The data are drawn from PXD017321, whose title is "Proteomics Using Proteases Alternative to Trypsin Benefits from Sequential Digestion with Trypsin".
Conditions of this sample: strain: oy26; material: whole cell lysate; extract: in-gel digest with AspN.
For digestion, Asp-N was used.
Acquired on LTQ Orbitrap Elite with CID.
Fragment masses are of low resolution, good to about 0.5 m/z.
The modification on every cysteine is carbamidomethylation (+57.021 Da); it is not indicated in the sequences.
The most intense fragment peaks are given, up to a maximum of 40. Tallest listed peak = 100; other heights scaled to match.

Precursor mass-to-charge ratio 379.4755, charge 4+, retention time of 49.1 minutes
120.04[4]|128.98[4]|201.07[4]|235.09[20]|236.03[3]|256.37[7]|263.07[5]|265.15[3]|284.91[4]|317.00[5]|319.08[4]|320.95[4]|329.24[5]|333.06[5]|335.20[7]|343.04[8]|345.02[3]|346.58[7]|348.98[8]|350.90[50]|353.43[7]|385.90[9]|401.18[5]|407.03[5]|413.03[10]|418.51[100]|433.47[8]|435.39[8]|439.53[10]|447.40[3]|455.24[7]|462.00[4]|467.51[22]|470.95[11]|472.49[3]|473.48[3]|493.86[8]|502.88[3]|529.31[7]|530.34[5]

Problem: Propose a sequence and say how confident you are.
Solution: DFVRKVIKQERP (prob. 0.99)

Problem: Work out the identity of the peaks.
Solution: [(418.51, "y10+++"), (467.51, "y11+++ or b11+++"), (235.09, "a2+"), (385.90, "y6++"), (529.31, "y4+"), (401.18, "y3+"), (263.07, "b2+"), (120.04, "Imm-F")]